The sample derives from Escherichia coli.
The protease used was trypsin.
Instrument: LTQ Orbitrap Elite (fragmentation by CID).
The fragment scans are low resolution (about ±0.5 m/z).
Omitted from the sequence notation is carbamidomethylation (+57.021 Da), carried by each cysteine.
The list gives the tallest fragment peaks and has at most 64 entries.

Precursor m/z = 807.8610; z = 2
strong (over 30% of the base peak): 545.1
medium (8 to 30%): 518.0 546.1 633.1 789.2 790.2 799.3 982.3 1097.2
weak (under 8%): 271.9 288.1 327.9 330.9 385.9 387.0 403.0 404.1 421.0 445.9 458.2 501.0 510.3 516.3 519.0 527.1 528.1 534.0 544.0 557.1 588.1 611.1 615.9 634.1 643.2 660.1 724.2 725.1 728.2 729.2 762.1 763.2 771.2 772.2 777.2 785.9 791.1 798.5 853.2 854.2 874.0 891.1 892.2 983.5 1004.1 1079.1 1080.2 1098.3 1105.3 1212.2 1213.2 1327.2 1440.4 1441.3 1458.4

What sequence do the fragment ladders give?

For the precursor at m/z 807.8610 in charge state 2+, the neutral mass is 1613.707 Da.

y ladder, read from the C-terminal end, beginning with water plus a proton (19.018):
y? 611.1: +592.1 = a gap, not read here
y? 724.2: +113.1 = L/I
y? 853.2: +129.0 = E
y? 982.3: +129.1 = E
y? 1097.2: +114.9 = D
y? 1212.2: +115.0 = D
y? 1327.2: +115.0 = D
y? 1458.4: +131.2 = M
Last y ion to MH+: 156.3 = R

b ladder from the N-terminus, baseline proton = 1.007:
b? 403.0: +402.0 = a gap, not read here
b? 518.0: +115.0 = D
b? 633.1: +115.1 = D
b? 762.1: +129.0 = E
b? 891.1: +129.0 = E
b? 1004.1: +113.0 = L/I
b? 1105.3: +101.2 = T
MH+ minus water minus the last b ion: 491.4 = a gap, not read here

Reading, N- to C-terminus: RMDDDEELT[491.4] (unresolved stretches are given as masses). Any L could be I.

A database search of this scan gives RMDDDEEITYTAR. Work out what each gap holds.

491.4 Da is YTAR, whose residues add up to 491.249.
Whole peptide: calculated 1613.699 Da, measured 1613.707.

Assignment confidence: secure, 99%
Fragment annotation: 403.0: b3; 404.1: b3 M+1; 501.0: b4-NH3; 518.0: b4; 519.0: b4 M+1; 611.1: y5; 615.9: b5-NH3; 633.1: b5; 634.1: b5 M+1; 724.2: y6; 725.1: y6 M+1; 762.1: b6; 763.2: b6 M+1; 799.3: precursor-NH3^2; 853.2: y7; 854.2: y7 M+1; 891.1: b7; 892.2: b7 M+1; 982.3: y8; 1004.1: b8; 1097.2: y9; 1098.3: y9 M+1; 1105.3: b9; 1212.2: y10; 1213.2: y10 M+1; 1327.2: y11; 1458.4: y12